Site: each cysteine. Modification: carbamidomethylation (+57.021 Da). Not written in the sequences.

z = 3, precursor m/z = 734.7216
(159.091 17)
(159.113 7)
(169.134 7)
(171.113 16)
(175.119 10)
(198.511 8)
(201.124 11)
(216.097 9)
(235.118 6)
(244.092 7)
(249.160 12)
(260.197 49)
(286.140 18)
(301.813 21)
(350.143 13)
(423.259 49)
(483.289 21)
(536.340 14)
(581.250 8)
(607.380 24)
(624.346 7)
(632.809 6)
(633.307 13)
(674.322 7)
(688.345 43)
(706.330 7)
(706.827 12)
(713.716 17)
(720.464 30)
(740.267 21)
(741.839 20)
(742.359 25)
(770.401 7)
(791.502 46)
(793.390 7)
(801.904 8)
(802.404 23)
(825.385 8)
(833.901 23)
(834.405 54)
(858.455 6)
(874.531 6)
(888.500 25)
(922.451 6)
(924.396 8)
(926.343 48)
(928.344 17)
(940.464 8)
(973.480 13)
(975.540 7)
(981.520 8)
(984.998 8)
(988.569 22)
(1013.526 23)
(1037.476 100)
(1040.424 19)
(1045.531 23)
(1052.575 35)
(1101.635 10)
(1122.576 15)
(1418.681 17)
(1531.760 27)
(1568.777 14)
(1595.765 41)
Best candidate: LGDM[Oxidation]VRPHDINM[Oxidation]ALAIYLK, probability 99%
Modified residues: oxidation on M4 and oxidation on M12
Precursor mass error: +4.2 ppm
Matched intensity: 51%
Protein's organism: Sordaria macrospora
Observed mass: 2201.143 Da
Order not shown by the fragments: L1-G2, M4-R6, P7-H8, L18-K19
What each peak is:
(159.091 17) <?>
(159.113 7) <?>
(169.134 7) <?>
(171.113 16) <b2>
(175.119 10) <?>
(198.511 8) <?>
(201.124 11) <?>
(216.097 9) <?>
(235.118 6) <int PH>
(244.092 7) <?>
(249.160 12) <?>
(260.197 49) <y2>
(286.140 18) <b3>
(301.813 21) <?>
(350.143 13) <int PHD>
(423.259 49) <y3>
(483.289 21) <?>
(536.340 14) <y4>
(581.250 8) <?>
(607.380 24) <y5>
(624.346 7) <b6-CH4SO>
(632.809 6) <b11++>
(633.307 13) <?>
(674.322 7) <?>
(688.345 43) <b6>
(706.330 7) <b12++>
(706.827 12) <?>
(713.716 17) <?>
(720.464 30) <y6>
(740.267 21) <?>
(741.839 20) <b13++>
(742.359 25) <?>
(770.401 7) <?>
(791.502 46) <y7>
(793.390 7) <?>
(801.904 8) <?>
(802.404 23) <?>
(825.385 8) <b15-NH3++>
(833.901 23) <b15++>
(834.405 54) <?>
(858.455 6) <b8-CH4SO>
(874.531 6) <?>
(888.500 25) <?>
(922.451 6) <b8>
(924.396 8) <?>
(926.343 48) <?>
(928.344 17) <?>
(940.464 8) <?>
(973.480 13) <b9-CH4SO>
(975.540 7) <?>
(981.520 8) <?>
(984.998 8) <?>
(988.569 22) <?>
(1013.526 23) <?>
(1037.476 100) <b9>
(1040.424 19) <?>
(1045.531 23) <?>
(1052.575 35) <y9>
(1101.635 10) <?>
(1122.576 15) <?>
(1418.681 17) <b13-CH4SO>
(1531.760 27) <b14-CH4SO>
(1568.777 14) <?>
(1595.765 41) <b14>

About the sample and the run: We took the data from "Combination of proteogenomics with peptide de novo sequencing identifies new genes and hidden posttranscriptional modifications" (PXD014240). This sample is of Sordaria macrospora origin. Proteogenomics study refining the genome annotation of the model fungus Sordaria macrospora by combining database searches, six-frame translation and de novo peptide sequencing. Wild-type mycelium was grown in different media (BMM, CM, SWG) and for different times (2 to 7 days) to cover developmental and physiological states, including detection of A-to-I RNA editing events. Sample conditions: strain: R19027 (wild type); genotype: wild type; genome: PRJNA391581; material: mycelium; time: 7 days; medium: BMM liquid medium; method: trypsin digestion, pH 8. The protein sample was treated with trypsin for digestion.